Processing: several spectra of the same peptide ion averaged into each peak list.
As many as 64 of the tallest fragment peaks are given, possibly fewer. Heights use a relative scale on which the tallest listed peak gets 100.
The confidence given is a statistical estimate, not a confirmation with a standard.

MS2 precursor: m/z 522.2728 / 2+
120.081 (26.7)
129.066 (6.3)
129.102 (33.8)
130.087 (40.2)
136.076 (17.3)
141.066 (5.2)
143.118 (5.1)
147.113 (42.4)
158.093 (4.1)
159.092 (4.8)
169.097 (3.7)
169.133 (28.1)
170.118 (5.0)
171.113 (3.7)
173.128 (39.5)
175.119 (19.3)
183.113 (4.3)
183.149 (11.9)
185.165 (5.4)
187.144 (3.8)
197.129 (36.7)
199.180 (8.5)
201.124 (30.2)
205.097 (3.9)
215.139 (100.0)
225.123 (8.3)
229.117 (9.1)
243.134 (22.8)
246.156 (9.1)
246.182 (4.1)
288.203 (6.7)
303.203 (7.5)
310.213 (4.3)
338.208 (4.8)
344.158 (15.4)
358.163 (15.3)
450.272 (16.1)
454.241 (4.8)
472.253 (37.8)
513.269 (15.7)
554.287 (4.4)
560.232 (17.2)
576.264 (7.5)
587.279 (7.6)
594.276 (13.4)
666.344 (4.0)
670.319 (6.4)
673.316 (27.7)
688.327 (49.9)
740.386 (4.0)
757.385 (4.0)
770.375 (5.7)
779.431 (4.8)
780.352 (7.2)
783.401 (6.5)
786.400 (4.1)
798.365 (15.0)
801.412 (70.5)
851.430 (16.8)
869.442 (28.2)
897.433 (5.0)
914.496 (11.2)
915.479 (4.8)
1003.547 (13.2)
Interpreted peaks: y_1 = 147.113, y_2 = 246.182, y_3 = 303.203, y_4 = 450.272, y_5 = 587.279, y_6 = 688.327, y_7 = 801.412, y_8 = 914.496, b_2 = 243.134, b_5 = 594.276, b_7 = 798.365, b_8 = 897.433, y_1-H2O = 129.102, y_1-NH3 = 130.087, y_6-H2O = 670.319, y_7-H2O = 783.401, b_2-H2O = 225.123, b_3-H2O = 338.208, b_5-H2O = 576.264, b_7-H2O = 780.352, a_2 = 215.139, a_7 = 770.375, a_8 = 869.442, parent-H2O^2+ = 513.269, internal FG = 205.097, imm F = 120.081
Suggested sequence: ELITDFGVK, carrying a sodium ion in place of a proton (+21.982 Da) at an undetermined site, probability 0.99
Taxon: Escherichia coli

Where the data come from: The origin of the sample is Escherichia coli. The technique used to fragment the peptides was HCD.